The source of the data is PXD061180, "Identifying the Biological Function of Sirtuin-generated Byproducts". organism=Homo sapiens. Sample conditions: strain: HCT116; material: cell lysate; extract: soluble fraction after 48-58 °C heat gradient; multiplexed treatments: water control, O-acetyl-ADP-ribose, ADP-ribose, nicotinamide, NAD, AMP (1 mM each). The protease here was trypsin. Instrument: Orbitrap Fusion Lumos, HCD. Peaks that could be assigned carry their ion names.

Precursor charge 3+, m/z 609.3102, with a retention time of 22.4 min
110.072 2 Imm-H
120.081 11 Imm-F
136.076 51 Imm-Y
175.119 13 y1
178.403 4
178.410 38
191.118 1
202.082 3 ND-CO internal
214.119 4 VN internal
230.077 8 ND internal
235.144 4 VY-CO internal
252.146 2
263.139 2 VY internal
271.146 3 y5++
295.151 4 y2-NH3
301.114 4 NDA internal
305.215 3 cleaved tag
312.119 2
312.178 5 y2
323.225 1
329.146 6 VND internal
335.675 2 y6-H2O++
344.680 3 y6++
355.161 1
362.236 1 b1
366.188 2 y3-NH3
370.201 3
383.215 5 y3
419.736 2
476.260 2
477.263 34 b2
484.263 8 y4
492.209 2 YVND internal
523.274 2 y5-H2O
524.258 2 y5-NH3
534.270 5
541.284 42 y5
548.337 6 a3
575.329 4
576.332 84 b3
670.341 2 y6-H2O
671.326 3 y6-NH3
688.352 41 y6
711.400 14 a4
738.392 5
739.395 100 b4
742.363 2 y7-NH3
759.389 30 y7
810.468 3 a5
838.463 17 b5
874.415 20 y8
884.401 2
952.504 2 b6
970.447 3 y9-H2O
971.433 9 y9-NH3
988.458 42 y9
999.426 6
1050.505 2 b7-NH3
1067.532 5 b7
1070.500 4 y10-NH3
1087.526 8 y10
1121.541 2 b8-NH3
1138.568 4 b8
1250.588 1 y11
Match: [TMTpro]-GDVYVNDAFGTAHR, probability 99%
Formula: C74[13C]7H121N21[15N]2O25; Precursor error: +0.4 ppm; Share of listed intensity explained: 89%; Cleavage: one end was not made by the enzyme; Order taken from the database: none